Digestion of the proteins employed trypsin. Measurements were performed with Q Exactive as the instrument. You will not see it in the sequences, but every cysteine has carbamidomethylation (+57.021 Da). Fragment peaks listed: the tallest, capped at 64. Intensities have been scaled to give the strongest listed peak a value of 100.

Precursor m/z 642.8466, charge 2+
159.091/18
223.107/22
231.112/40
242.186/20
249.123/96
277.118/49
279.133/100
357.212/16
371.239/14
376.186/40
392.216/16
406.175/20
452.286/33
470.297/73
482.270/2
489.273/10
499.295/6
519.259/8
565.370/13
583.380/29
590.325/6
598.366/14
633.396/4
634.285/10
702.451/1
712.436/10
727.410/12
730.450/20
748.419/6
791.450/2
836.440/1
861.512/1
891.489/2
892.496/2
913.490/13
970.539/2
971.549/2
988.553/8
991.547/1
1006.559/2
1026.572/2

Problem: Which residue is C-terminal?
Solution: That is tyrosine (Y).

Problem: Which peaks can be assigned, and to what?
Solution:
- y2+, 279.13
- y3+, 392.22
- y5+, 633.40
- y6+, 748.42
- y7+, 861.51
- b2+, 277.12
- b8+, 1006.56
- y8-NH3+, 991.55
- b3-H2O+, 406.18
- b4-H2O+, 519.26
- b5-H2O+, 634.29
- b8-H2O+, 988.55
- a2+, 249.12
- internal LK, 242.19
- internal DLK, 357.21
- internal FID, 376.19
- internal IDLK, 470.30
- internal FIDL, 489.27

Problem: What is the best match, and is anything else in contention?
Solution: {"EFFIDLKLPY": "99%"}